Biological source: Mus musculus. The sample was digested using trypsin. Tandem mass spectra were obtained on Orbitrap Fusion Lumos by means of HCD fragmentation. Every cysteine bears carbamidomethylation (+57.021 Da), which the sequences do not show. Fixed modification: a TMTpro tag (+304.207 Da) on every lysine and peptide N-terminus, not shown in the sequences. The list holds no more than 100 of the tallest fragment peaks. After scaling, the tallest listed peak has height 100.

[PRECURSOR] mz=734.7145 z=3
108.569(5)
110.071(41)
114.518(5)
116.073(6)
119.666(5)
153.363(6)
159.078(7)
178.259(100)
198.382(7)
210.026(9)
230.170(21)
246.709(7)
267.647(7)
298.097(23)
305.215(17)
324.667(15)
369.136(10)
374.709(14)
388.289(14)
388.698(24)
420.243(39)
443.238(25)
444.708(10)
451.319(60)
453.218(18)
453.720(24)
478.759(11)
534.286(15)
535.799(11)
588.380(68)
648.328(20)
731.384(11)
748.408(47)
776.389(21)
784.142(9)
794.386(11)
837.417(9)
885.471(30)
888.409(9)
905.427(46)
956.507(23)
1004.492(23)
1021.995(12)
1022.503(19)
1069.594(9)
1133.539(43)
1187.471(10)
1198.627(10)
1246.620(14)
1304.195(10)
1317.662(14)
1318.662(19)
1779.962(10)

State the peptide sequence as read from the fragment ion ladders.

The precursor appears at m/z 734.7145 with charge 3+; its neutral mass is 2201.122 Da.

The y series goes from the C-terminus, and its starting value is water plus a proton (19.018):
y1 451.319: +432.301 = K(+304.21)
y2 588.380: +137.061 = H
y3 748.408: +160.028 = C(+57.02)
y4 885.471: +137.063 = H
y5 956.507: +71.036 = A
y6 1069.594: +113.087 = L/I
y7 1198.627: +129.033 = E
Taking the last y ion from MH+ leaves 1003.50 = an unread stretch

b series, reading in from the N-terminus, initial value a proton (1.007):
b1 420.243: +419.236 = a gap consistent with D, after taking off the terminal +304.21
b(n) 534.286: +114.043 = a gap consistent with N, or G + G
b(n) 648.328: +114.042 = N
b(n) 776.389: +128.061 = Q
b(n) 905.427: +129.038 = E
b(n) 1004.492: +99.065 = V
b(n) 1133.539: +129.047 = E
b(n) 1246.620: +113.081 = L/I
b(n) 1317.662: +71.042 = A

What the steps support is [419.236][114.043]NQEVELAHCHK; they leave the rest open. Mass does not tell L from I, so L stands for either.

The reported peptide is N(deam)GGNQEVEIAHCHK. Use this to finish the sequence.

(tmtpro)-N(deam) weighs 419.234, for the gap of 419.236.
GG weighs 114.043, for the gap of 114.043.
Whole peptide: calculated 2201.114 Da, measured 2201.122.

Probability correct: 0.99
Ions assigned: 110.071 [Imm-H], 298.097 [int. HC], 305.215 [tag ion], 369.136 [int. AHC], 374.709 [y3 2+], 420.243 [b1], 443.238 [y4 2+], 451.319 [y1], 478.759 [y5 2+], 534.286 [b3], 588.380 [y2], 648.328 [b4], 731.384 [y3-NH3], 748.408 [y3], 776.389 [b5], 885.471 [y4], 888.409 [b6-NH3], 905.427 [b6], 956.507 [y5], 1004.492 [b7], 1069.594 [y6], 1133.539 [b8], 1198.627 [y7], 1246.620 [b9], 1317.662 [b10], 1318.662 [b10 M+1]